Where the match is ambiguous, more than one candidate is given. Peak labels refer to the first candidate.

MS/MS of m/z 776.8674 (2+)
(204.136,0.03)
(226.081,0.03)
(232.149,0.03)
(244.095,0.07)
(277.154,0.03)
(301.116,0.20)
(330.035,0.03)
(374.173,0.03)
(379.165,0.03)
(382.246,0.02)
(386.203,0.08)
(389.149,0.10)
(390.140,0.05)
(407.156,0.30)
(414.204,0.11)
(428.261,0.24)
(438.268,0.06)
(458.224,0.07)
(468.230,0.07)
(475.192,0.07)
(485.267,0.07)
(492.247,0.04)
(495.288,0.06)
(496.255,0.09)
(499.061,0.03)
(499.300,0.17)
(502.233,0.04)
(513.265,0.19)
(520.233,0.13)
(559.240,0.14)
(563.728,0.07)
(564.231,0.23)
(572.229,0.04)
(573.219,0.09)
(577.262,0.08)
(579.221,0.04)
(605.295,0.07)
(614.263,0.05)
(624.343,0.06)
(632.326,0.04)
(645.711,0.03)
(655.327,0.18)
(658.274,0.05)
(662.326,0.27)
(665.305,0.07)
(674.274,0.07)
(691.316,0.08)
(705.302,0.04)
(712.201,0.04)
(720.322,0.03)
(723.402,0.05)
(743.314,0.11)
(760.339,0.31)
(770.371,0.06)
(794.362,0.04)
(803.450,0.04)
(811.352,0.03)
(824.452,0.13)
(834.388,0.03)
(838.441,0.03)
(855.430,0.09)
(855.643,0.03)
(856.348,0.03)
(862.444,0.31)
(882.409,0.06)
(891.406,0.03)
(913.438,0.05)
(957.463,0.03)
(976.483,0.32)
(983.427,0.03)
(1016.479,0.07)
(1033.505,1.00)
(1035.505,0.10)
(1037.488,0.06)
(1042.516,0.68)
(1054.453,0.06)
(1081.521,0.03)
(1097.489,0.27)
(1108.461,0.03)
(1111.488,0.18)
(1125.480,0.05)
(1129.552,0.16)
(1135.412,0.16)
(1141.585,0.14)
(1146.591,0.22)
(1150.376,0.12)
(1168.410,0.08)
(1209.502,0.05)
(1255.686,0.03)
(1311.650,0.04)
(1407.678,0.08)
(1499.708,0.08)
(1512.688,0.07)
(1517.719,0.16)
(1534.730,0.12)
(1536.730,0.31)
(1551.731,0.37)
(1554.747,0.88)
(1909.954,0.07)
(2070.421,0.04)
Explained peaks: 428.26: y4; 499.30: y5 +A; 662.33: y6 +M[+31.9898]; 862.44: y8 +SL; 976.48: y9 +N; 1033.51: y10 +G; 1146.59: y11 +L; 655.33: y12++ +Y; 244.10: b2 +EN; 407.16: b3 +Y; 520.23: b4 +L; 577.26: b5 +G; 691.32: b6 +N; 891.41: b8 +SL; 1054.45: b9 +M[+31.9898]; 1125.48: b10 +A; 1016.48: y10-NH3; 1129.55: y11-NH3; 226.08: b2-H2O; 389.15: b3-H2O; 502.23: b4-H2O; 559.24: b5-H2O; 674.27: b6-NH3; 760.34: b7-H2O; 1108.46: b10-NH3; 379.17: a3; 492.25: a4; 1097.49: a10
Proposed sequence: ENYLGNSLM[+31.9898]APVGR (fairly high, 90%)
Theoretical neutral mass: 1551.7351 Da
Bonds covered: 8 of 13
Protein match: Multiple myeloma tumor-associated protein 2 (MMTAG2, Q9BU76)
Species: Homo sapiens
Precursor neutral mass: 1551.720 Da
Order not shown by the fragments: E1-N2, S7-L8, P11-R14

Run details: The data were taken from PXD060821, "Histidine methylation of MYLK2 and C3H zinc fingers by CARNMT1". The study covers Caenorhabditis elegans and Homo sapiens. Conditions of this sample: strain: Flp-In T-REx 293 (HEK293-derived). Protease: trypsin. Note that the instrument was timsTOF Pro.